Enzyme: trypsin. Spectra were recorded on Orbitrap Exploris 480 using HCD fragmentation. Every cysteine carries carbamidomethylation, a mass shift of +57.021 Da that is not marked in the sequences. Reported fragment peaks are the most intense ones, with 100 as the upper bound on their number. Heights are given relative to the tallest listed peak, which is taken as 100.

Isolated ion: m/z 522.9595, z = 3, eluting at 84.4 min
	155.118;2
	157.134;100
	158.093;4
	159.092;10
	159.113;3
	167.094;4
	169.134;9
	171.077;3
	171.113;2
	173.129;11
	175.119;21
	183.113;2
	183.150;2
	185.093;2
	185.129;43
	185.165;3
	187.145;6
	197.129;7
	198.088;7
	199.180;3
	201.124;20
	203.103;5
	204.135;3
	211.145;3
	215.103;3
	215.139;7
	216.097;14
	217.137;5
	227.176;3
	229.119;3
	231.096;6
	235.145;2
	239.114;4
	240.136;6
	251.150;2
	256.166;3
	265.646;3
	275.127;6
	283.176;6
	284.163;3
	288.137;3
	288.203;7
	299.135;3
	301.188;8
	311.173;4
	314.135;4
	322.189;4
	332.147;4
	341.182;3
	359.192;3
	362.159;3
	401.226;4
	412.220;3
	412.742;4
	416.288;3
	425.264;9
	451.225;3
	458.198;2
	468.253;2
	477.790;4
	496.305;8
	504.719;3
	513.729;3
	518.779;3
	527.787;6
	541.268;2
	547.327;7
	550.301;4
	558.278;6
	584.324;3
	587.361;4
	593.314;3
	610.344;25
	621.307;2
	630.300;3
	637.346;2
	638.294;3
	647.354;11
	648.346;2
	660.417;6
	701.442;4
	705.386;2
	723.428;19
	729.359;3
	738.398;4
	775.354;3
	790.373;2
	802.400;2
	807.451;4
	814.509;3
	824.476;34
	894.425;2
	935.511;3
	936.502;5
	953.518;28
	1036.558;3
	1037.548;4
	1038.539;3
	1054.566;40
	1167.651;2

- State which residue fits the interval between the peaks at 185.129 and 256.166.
  The gap equals 71.037 and corresponds to alanine (A), which has a residue mass of 71.037.

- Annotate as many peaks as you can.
  175.119 = y1, 288.203 = y2, 425.264 = y3, 496.305 = y4, 610.344 = y5, 723.428 = y6, 824.476 = y7, 412.742 = y7²⁺, 953.518 = y8, 1054.566 = y9, 527.787 = y9²⁺, 1167.651 = y10, 584.324 = y10²⁺, 185.129 = b2, 256.166 = b3, 158.093 = y1-NH3, 593.314 = y5-NH3, 807.451 = y7-NH3, 935.511 = y8-H2O, 468.253 = y8-H2O²⁺, 1036.558 = y9-H2O, 1037.548 = y9-NH3, 518.779 = y9-H2O²⁺, 647.354 = y12-H2O²⁺, 157.134 = a2, 173.129 = SL-CO internal, 183.113 = SL-H2O internal, 187.145 = LT-CO internal, 197.129 = LT-H2O internal, 198.088 = AGS-H2O internal, 201.124 = SL internal, 203.103 = TE-CO internal, 215.139 = LT internal, 216.097 = AGS internal, 231.096 = TE internal, 251.150 = HL internal, 314.135 = TET-H2O internal, 322.189 = AHL internal, 332.147 = TET internal, 359.192 = GSLT internal

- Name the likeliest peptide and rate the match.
  ALAGSLTETLNAHLR
How sure: 99%

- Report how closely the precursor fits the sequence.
  The mass error is +2.6 ppm, as the calculated m/z is 522.9581.

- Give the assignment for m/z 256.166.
  The signal at m/z 256.166 is annotated b3: the first 3 residues (ALA), charge 1+.